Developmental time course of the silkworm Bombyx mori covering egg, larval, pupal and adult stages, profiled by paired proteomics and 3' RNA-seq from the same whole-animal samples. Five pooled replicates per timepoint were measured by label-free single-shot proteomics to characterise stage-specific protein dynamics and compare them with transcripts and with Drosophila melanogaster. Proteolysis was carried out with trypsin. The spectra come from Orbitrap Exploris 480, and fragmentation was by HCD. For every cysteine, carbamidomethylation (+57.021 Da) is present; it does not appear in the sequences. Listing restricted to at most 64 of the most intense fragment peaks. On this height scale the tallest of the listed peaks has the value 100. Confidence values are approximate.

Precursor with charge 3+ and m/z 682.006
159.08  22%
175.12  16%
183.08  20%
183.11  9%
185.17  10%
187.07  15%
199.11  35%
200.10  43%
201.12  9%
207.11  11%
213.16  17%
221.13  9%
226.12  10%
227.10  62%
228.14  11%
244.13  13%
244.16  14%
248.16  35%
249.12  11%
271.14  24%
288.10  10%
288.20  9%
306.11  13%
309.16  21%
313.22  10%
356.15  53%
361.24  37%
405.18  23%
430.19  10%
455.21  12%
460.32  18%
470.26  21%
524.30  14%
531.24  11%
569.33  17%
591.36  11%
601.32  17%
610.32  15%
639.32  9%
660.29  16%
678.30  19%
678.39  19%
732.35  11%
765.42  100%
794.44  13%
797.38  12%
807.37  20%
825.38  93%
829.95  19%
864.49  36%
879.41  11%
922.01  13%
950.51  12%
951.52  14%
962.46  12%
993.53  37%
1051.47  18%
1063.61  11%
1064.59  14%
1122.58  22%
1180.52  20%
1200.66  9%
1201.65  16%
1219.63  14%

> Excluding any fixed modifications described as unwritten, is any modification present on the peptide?
No modification to report.

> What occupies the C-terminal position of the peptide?
K, lysine.

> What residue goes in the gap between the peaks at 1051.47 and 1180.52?
The gap is 129.05, which matches glutamate (E), residue mass 129.04.

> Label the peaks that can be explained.
- y2, 248.16
- y3, 361.24
- y4, 460.32
- y5, 591.36
- y6, 678.39
- y7, 765.42
- y8, 864.49
- y9, 993.53
- y10, 1122.58
- y11, 1219.63
- y11 2+, 610.32
- b2, 187.07
- b4, 430.19
- b5, 531.24
- b6, 678.30
- b7, 825.38
- b9, 1051.47
- b10, 1180.52
- y11-H2O 2+, 601.32
- b7-H2O, 807.37
- a2, 159.08
- a7, 797.38
- int. VL-CO, 185.17
- int. PE-CO, 199.11
- int. VL, 213.16
- int. TF-CO, 221.13
- int. PE, 227.10
- int. DK, 244.13
- int. TF, 249.12
- int. SSM-H2O, 288.10
- int. SSM, 306.11
- int. PEE, 356.15
- int. VSSM, 405.18
- int. PEEV, 455.21

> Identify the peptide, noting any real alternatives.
{"GEDKTFFPEEVSSMVLTK": "firm, 99%"}

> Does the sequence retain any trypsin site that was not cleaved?
1, located after K4.

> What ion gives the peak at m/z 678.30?
Assignment for m/z 678.30: b6, i.e. the first 6 residues (GEDKTF), charge 1+.

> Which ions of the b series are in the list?
b2, b4, b5, b6, b7, b9 and b10.